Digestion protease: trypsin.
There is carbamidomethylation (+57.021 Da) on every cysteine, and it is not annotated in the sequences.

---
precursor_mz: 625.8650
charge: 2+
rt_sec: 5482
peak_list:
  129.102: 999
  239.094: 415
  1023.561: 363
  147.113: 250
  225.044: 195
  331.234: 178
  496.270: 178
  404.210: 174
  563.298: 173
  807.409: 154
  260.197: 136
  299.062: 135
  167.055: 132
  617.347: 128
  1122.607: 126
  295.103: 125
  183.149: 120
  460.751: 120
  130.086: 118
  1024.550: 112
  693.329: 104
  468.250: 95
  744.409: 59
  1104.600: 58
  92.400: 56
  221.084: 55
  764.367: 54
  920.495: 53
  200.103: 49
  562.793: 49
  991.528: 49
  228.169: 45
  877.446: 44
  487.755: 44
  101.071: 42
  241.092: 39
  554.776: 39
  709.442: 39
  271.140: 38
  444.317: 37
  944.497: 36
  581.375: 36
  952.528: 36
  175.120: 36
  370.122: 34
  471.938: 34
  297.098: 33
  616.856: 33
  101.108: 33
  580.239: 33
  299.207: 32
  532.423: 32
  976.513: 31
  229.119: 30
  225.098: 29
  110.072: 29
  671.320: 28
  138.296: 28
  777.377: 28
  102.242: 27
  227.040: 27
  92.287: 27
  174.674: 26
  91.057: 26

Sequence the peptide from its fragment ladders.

The neutral mass is 1249.715 Da for the 2+ precursor at m/z 625.8650.

Here is the y series, read from the C-terminus and starting from water plus a proton (19.018):
y1 147.113: +128.095 = K
y2 260.197: +113.084 = L/I
y3 331.234: +71.037 = A
y4 444.317: +113.083 = L/I
y5 581.375: +137.058 = H
y6 709.442: +128.067 = Q
y8 952.528: +243.086 = possibly D + Q, or E + N, or G + W (order not shown)
y9 1023.561: +71.033 = A
End of the y ladder to MH+: 227.16 = possibly K + V (order not shown)

b ions read from the N-terminal end; the starting point is a proton (1.007):
b2 228.169: +227.162 = possibly K + V (order not shown)
b3 299.207: +71.038 = A
b? 807.409: +508.202 = a gap that this step does not resolve
b? 920.495: +113.086 = L/I
b? 991.528: +71.033 = A
b? 1104.600: +113.072 = L/I
Going from the last b ion to the whole peptide (MH+ minus water): 128.11 = K

Result: <227.162>A<243.086>QHLALK, incomplete where a mass is shown. Read L as L or I.

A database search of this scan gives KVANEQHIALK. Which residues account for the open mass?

- KV: calculated 227.163, observed 227.162
- NE: calculated 243.086, observed 243.086
Its calculated mass is 1249.714 Da, and the precursor gives 1249.715.

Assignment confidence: 99%
Assigned peaks:
m/z 101.071: Q immonium
m/z 101.108: a1+
m/z 110.072: H immonium
m/z 129.102: y1-H2O+
m/z 130.086: y1-NH3+
m/z 147.113: y1+
m/z 228.169: b2+
m/z 260.197: y2+
m/z 299.207: b3+
m/z 331.234: y3+
m/z 404.210: b7++
m/z 444.317: y4+
m/z 460.751: b8++
m/z 468.250: y8-NH3++
m/z 487.755: b9-NH3++
m/z 496.270: b9++
m/z 581.375: y5+
m/z 616.856: precursor-H2O++
m/z 617.347: precursor-NH3++
m/z 709.442: y6+
m/z 807.409: b7+
m/z 920.495: b8+
m/z 952.528: y8+
m/z 991.528: b9+
m/z 1023.561: y9+
m/z 1104.600: b10+